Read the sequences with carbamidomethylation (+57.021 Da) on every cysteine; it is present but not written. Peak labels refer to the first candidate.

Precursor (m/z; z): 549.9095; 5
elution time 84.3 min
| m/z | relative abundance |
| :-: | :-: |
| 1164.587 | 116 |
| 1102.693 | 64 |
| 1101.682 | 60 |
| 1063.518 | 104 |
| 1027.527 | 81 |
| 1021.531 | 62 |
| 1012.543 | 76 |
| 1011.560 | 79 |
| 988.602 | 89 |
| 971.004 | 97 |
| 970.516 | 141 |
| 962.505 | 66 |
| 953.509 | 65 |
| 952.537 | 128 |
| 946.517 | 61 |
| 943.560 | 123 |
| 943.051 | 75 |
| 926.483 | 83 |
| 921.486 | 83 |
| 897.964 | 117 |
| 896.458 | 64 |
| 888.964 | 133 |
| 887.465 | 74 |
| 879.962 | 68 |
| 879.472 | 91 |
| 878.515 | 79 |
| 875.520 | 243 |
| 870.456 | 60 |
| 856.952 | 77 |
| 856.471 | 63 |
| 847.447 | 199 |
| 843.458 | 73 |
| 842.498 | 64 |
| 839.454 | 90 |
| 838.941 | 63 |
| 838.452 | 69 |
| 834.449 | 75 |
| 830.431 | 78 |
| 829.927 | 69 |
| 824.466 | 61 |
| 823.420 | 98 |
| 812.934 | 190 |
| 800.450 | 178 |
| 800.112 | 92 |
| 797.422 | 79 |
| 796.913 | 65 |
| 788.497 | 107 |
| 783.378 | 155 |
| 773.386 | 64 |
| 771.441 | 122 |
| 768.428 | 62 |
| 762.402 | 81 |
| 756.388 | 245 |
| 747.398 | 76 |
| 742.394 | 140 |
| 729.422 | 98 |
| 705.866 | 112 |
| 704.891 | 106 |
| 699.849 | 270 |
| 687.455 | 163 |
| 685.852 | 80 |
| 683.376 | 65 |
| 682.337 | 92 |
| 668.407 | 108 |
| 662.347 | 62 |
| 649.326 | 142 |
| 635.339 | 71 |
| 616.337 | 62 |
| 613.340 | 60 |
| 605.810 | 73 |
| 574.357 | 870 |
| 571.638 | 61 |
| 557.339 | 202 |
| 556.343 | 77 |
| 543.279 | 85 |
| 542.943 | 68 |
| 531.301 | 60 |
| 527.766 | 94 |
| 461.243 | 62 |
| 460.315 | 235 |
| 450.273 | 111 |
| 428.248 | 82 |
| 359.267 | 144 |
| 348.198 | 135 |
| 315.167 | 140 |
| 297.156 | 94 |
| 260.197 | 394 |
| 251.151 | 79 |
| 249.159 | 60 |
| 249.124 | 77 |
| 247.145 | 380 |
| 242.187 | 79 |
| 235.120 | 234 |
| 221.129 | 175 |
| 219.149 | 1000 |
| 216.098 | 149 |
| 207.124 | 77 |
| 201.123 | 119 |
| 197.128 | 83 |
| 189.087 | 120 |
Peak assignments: y_2 = 260.197 | y_3 = 359.267 | y_4 = 460.315 | y_5 = 574.357 | y_7 = 788.497 | y_8 = 875.520 | y_9 = 988.602 | y_10 = 1101.682 | y_12++ = 668.407 | y_16++ = 878.515 | y_17++ = 943.051 | y_18++ = 1011.560 | y_22+++ = 800.112 | b_2 = 247.145 | b_3 = 348.198 | b_13++ = 705.866 | b_16++ = 879.472 | y_2-H2O = 242.187 | y_5-H2O = 556.343 | y_5-NH3 = 557.339 | b_10-H2O++ = 543.279 | b_16-H2O++ = 870.456 | b_18-H2O++ = 970.516 | a_2 = 219.149 | int NTV-H2O = 297.156 | int NTV = 315.167 | y_22+++ iso1 = 800.450 | y_17++ iso1 = 943.560 | y_10 iso1 = 1102.693
Potential peptides:
  VFTSAAFHELGLHPHLISTINTVLK (confidence 99%)
Elemental formula: C128H201N33O34 | Mass error: +3.5 ppm | Intensity explained: 45% | Cleavages seen: 14 of 24 | Source protein: ATP-dependent DNA helicase DDX31 (DDX31, Q9H8H2) | Position in protein: 226-250 | Protein's organism: Homo sapiens | Stretches of unproven order: V1-F2, S4-F7, L10-H13, P14-H15, T19-I20, L24-K25

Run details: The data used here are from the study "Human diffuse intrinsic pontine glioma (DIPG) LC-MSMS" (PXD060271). Organism of origin: Homo sapiens. Protease for the digest: trypsin. MS instrument: Q Exactive HF | fragmentation: HCD.